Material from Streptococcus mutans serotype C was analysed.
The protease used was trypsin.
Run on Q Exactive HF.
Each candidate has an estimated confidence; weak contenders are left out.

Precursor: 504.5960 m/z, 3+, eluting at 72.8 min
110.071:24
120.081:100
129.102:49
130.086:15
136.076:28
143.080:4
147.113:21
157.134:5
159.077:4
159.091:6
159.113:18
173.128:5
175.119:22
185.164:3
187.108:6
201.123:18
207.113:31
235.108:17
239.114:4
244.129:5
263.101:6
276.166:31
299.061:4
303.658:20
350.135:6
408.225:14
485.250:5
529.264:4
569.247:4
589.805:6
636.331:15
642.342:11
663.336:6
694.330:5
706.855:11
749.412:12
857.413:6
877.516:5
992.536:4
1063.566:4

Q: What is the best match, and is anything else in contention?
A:
- VSFDADKLVENFK - 0.99

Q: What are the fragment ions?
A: 147.11 y1; 408.23 y3; 636.33 y5; 749.41 y6; 877.52 y7; 992.54 y8; 1063.57 y9; 589.81 y10++; 663.34 y11++; 706.86 y12++; 187.11 b2; 129.10 y1-H2O; 130.09 y1-NH3; 159.11 a2; 207.11 int. SF-CO; 235.11 int. SF; 244.13 int. DK; 263.10 int. FD; 350.14 int. SFD; 120.08 Imm-F